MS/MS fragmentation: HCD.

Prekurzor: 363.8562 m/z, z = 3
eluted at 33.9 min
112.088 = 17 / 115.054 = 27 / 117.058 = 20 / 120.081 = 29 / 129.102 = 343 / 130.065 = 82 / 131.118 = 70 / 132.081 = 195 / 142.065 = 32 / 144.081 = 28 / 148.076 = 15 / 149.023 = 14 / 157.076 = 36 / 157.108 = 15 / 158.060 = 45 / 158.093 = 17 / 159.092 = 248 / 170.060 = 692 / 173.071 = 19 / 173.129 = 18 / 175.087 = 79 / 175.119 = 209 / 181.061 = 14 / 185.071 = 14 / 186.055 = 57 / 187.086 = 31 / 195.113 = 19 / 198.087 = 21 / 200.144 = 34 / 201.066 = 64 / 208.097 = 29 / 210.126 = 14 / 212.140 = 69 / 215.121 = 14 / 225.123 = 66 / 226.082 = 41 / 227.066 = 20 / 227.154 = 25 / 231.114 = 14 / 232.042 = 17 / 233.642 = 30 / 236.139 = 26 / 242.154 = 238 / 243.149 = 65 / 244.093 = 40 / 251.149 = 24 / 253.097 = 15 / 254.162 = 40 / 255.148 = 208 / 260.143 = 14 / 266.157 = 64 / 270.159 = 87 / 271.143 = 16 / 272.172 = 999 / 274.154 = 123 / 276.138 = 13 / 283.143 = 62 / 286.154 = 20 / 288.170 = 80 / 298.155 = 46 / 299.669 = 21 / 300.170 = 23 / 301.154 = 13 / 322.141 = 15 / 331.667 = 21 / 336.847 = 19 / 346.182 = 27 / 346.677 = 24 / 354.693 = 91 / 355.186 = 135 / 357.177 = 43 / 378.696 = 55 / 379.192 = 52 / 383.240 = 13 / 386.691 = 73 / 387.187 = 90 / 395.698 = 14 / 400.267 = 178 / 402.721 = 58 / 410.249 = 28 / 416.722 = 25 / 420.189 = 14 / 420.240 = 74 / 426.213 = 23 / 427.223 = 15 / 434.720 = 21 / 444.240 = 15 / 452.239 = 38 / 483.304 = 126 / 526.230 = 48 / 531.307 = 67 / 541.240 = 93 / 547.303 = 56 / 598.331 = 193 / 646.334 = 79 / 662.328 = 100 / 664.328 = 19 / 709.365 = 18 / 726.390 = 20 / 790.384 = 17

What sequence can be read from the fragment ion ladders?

The precursor's neutral mass is 1088.547 Da, given m/z 363.8562 and charge 3+.

The y series goes from the C-terminus, and its starting value is water plus a proton (19.018):
y1 175.119: +156.101 = R
y2 272.172: +97.053 = P
y3 400.267: +128.095 = K
y4 547.303: +147.036 = M(+15.99)
y5 662.328: +115.025 = D
y6 790.384: +128.056 = Q
From the last y ion up to MH+: 299.17 = a gap consistent with L/I + W

What the steps support is [gap 299.17]QDM[Oxidation]KPR; they leave the rest open.

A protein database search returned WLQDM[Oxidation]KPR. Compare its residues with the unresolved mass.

WL weighs 299.163, for the gap of 299.17.
Calculated mass 1088.544 Da; observed 1088.547 Da.

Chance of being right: 0.99
What each peak is: 175.119 = y1, 272.172 = y2, 400.267 = y3, 547.303 = y4, 274.154 = y4(2+), 662.328 = y5, 331.667 = y5(2+), 790.384 = y6, 395.698 = y6(2+), 452.239 = y7(2+), 300.170 = b2, 157.108 = y1-H2O, 158.093 = y1-NH3, 254.162 = y2-H2O, 255.148 = y2-NH3, 383.240 = y3-NH3, 483.304 = y4-CH4SO, 242.154 = y4-CH4SO(2+), 598.331 = y5-CH4SO, 299.669 = y5-CH4SO(2+), 726.390 = y6-CH4SO, 386.691 = y6-H2O(2+), 387.187 = y6-NH3(2+), 420.240 = y7-CH4SO(2+), 526.230 = b4-NH3, 357.177 = internal-LQD, 112.088 = Imm-R-NH3, 159.092 = Imm-W